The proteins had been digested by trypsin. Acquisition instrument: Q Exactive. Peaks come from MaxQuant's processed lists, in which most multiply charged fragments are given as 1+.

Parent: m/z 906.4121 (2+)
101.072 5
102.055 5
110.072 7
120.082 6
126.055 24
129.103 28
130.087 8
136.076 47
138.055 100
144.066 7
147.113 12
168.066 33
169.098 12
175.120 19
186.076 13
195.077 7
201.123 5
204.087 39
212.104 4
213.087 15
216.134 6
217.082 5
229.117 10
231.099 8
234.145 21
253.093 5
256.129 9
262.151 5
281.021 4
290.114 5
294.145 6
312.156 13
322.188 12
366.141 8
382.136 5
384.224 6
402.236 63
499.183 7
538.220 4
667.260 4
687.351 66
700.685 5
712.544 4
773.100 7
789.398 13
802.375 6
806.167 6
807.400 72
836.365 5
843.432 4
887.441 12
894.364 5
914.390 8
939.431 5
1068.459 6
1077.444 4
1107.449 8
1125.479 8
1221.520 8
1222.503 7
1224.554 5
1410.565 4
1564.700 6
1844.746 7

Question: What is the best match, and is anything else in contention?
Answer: ETVEEGVEHDPGMPASK, probability 99%

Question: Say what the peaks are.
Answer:
ion	m/z
y7	687.351
y4	402.236
y1-H2O	129.103
y2	234.145
b2-H2O	213.087
b3-H2O	312.156
y1	147.113
PAS internal	256.129
b10	1125.479
b10-H2O	1107.449
y1-NH3	130.087
b2	231.099
Imm-H	110.072
b11	1222.503
y10	1068.459
y4-H2O	384.224
y2-H2O	216.134
y8	802.375
y15-NH3	1564.700
y12	1224.554
y9	939.431
a1	102.055
EHD internal	382.136
b13	1410.565

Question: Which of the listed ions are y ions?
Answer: y1, y2, y4, y7, y8, y9, y10 and y12.